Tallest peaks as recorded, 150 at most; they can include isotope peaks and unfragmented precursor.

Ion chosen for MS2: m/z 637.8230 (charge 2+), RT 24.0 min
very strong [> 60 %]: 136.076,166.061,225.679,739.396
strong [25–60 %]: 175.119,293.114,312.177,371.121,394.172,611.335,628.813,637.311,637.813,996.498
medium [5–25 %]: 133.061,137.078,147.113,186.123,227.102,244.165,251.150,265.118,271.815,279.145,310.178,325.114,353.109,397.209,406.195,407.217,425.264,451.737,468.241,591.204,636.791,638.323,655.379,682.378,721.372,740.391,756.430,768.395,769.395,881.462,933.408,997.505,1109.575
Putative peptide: [Formyl]-HLDLSNVASYK
ID confidence: 0.90
Mods: formylation on the N-terminus; Order not shown by the fragments: S5-V7
Labelled peaks: immonium Y (136.076) | immonium Y 13C (137.078) | y1 (147.113) | b1 (166.061) | a2 (251.150) | b2 (279.145) | y2 (310.178) | b3 (394.172) | y3 (397.209) | y4 (468.241) | parent-H2O++ (628.813) | y7 (768.395) | y7 13C (769.395) | y8 (881.462) | y9 (996.498) | y9 13C (997.505) | y10 (1109.575)

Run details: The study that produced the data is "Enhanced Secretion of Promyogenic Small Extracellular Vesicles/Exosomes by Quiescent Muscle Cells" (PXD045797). The sample was obtained from Mus musculus. Sample details: strain: C2C12A2 myoblast subclone; material: small extracellular vesicles (exosomes) from culture supernatant; extract: ultracentrifugation exosome pellet, SDS-PAGE in-gel trypsin digest. Protein cleavage by trypsin. These are HCD spectra acquired on Orbitrap Exploris 240.